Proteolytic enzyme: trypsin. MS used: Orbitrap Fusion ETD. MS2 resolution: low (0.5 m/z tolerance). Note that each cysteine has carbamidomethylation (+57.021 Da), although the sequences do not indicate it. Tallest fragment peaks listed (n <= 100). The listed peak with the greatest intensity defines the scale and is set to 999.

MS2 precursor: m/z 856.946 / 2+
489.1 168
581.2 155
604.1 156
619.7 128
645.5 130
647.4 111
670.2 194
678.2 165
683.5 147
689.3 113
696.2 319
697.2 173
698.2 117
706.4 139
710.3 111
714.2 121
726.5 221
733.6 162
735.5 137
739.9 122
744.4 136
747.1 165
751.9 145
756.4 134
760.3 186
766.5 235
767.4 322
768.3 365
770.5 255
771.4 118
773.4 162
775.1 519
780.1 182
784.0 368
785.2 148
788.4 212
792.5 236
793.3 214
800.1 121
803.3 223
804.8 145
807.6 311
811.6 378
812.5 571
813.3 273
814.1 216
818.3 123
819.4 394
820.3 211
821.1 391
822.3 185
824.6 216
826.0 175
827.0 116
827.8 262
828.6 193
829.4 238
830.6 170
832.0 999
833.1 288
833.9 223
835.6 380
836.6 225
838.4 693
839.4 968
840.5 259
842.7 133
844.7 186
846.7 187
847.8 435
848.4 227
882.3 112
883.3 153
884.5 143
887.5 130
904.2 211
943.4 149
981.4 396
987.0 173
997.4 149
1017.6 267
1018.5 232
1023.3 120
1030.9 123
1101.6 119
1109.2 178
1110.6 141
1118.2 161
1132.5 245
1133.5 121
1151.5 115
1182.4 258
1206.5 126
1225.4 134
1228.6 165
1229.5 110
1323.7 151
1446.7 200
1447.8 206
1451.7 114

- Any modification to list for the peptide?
  The answer is no.

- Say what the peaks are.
  489.1 is y4, 581.2 is b5, 604.1 is y5, 678.2 is b6-H2O, 696.2 is b6, 697.2 is b6 M+1, 784.0 is b14 2+, 847.8 is prec-H2O 2+, 882.3 is b8, 981.4 is b9, 1017.6 is y9, 1132.5 is y10, 1133.5 is y10 M+1, 1206.5 is b11-H2O, 1323.7 is b12, 1446.7 is y13, 1447.8 is y13 M+1, 1451.7 is b13

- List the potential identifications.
  HESQVDSVVKDVKDK, firm

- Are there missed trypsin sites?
  The enzyme failed to cut after K10 and K13, giving a count of 2.

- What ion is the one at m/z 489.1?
  The annotation at m/z 489.1 is y4, which stands for the last 4 residues (VKDK), charge 1+.